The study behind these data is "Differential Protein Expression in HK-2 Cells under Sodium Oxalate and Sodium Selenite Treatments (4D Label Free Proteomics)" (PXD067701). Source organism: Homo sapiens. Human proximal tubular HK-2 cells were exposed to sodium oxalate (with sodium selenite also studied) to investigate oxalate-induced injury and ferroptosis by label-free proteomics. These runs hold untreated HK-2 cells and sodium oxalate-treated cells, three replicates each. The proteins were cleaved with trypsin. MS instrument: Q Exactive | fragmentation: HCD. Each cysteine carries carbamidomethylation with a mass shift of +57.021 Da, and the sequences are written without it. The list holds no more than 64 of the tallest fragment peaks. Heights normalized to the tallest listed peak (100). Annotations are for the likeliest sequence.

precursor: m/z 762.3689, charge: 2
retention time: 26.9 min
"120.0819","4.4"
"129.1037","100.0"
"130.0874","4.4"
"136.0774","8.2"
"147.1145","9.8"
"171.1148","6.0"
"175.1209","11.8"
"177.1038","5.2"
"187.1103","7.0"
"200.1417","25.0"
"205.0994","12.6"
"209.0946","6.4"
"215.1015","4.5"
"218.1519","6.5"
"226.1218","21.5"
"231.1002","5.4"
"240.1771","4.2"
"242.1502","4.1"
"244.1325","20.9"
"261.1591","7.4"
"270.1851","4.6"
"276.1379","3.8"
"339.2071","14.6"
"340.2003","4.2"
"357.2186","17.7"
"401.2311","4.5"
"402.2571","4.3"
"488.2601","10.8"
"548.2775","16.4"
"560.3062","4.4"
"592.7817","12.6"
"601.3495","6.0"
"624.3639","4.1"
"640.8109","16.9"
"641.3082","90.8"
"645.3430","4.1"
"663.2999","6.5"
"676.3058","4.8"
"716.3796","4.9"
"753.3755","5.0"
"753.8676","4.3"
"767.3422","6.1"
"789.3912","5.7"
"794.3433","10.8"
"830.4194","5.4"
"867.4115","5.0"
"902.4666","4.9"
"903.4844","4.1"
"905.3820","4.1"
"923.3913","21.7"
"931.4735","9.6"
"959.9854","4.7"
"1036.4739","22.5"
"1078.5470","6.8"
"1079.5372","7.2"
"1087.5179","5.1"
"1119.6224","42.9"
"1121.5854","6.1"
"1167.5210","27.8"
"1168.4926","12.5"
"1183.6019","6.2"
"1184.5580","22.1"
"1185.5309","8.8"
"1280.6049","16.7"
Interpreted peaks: {"147.11": "y1 +K", "261.16": "y2 +N", "548.28": "y5 +GTE", "663.30": "y6 +D", "794.34": "y7 +M", "923.39": "y8 +E", "1036.47": "y9 +I", "1167.52": "y10 +M", "1280.60": "y11 +L", "640.81": "y11++", "244.13": "b2 +DK", "357.22": "b3 +L", "488.26": "b4 +M", "601.35": "b5 +I", "129.10": "y1-H2O", "130.09": "y1-NH3", "905.38": "y8-H2O", "226.12": "b2-H2O", "339.21": "b3-H2O"}
Best candidate: DKLMIEMDGTENK, probability 99%
Mass error: +14.8 ppm
Bonds covered: 9 of 12
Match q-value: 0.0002
Protein match: Alpha-enolase (ENO1, P06733)